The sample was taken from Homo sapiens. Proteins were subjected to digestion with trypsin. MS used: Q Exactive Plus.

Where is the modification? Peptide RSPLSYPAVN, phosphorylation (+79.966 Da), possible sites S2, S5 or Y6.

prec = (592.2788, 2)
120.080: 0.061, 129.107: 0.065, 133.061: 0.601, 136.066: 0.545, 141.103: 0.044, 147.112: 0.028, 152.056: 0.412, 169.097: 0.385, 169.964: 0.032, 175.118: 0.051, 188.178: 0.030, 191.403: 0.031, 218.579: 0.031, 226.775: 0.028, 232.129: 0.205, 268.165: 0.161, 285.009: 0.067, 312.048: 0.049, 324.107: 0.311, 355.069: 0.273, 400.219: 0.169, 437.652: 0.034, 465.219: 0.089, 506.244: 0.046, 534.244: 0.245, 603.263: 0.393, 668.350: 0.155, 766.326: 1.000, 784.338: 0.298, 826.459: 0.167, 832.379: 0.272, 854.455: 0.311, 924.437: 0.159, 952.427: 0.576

The modification is located at S2, i.e. RS[Phospho]PLSYPAVN. b2 at 324.107 and b4 at 534.244 can be matched with the modification on S2, but not with it on S5. The assignment to S2 agrees with b2 at 324.107 and b4 at 534.244, while the assignment to Y6 does not.

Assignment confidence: 99%
Assignments: 133.061: y1 | 141.103: internal PA-CO | 169.097: internal PA | 232.129: y2 | 268.165: internal PAV | 324.107: b2 | 400.219: y4 | 506.244: a4 | 534.244: b4 | 603.263: b5-H2O | 766.326: b6-H2O | 784.338: b6 | 854.455: b8-H3PO4 | 924.437: a8 | 952.427: b8